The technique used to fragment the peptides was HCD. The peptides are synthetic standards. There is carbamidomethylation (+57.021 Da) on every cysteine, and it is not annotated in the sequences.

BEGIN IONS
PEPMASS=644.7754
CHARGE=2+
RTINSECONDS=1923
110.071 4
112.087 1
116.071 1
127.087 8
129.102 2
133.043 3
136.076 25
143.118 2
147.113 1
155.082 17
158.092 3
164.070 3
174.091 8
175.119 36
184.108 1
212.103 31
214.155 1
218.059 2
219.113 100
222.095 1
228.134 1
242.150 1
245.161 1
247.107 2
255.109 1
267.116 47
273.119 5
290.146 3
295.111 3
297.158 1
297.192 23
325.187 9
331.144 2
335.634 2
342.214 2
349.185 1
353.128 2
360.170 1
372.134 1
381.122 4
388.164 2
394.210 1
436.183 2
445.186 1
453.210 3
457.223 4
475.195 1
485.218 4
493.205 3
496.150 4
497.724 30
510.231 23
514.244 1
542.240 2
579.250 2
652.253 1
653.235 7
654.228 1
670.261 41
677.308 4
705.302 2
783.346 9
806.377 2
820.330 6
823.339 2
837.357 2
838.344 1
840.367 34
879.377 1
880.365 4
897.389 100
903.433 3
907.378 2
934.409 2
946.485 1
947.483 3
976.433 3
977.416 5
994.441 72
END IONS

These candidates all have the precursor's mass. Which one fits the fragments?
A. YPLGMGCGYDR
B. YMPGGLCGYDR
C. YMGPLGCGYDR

Option B. Ion matches (b and y): 6 for A, 12 for B and 10 for C.

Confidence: 0.99
Interpreted peaks:
mz,ion
112.087,Imm-R-NH3
127.087,int. PG-CO
133.043,Imm-C(cam)
136.076,Imm-Y
155.082,int. PG
158.092,y1-NH3
175.119,y1
212.103,int. PGG
218.059,int. CG
228.134,int. GGL
267.116,a2
273.119,y2-NH3
290.146,y2
295.111,b2
325.187,int. PGGL
331.144,int. GLC
335.634,y5^2+
381.122,int. CGY
388.164,int. GGLC
436.183,y3-NH3
453.210,y3
485.218,int. PGGLC
493.205,y4-NH3
496.150,int. CGYD
497.724,y9^2+
510.231,y4
542.240,int. PGGLCG
652.253,y5-H2O
653.235,y5-NH3
670.261,y5
783.346,y6
823.339,y7-NH3
840.367,y7
879.377,y8-H2O
880.365,y8-NH3
897.389,y8
976.433,y9-H2O
977.416,y9-NH3
994.441,y9